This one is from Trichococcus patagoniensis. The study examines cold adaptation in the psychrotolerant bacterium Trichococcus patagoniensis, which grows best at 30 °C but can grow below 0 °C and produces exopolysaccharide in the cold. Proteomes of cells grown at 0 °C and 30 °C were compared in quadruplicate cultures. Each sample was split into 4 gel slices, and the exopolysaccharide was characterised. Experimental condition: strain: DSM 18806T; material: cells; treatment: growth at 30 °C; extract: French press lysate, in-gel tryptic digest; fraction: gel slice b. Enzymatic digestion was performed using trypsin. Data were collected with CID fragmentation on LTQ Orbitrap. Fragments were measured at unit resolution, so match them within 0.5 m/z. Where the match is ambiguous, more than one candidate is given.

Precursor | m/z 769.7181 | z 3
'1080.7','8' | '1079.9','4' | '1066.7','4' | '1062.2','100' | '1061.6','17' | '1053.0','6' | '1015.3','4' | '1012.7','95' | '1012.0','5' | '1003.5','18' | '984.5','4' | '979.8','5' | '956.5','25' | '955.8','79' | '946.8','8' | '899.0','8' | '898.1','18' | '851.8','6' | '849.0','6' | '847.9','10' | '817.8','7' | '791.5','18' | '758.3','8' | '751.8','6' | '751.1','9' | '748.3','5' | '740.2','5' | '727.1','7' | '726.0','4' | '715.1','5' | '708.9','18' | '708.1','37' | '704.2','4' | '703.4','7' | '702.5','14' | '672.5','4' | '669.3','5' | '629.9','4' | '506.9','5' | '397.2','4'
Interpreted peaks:
1062.2 → y(18)++
1012.7 → y(17)++
955.8 → y(16)++
1003.5 → y(17)-H2O++
791.5 → y(13)++
702.5 → y(18)-H2O+++
847.9 → y(14)++
727.1 → y(12)++
397.2 → b(4)+
Plausible peptides:
1. AIVIDTLEQEETEIDKM(+15.99)ASR (good)
Elemental formula: C96H163N25O38S
Mass error: +0.6 ppm
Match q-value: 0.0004
Protein: DNA-binding transcriptional regulator LsrR (DeoR family) (C8U37_11149, A0A2T5IJE7)
Residues: 77-96
Organism: Trichococcus patagoniensis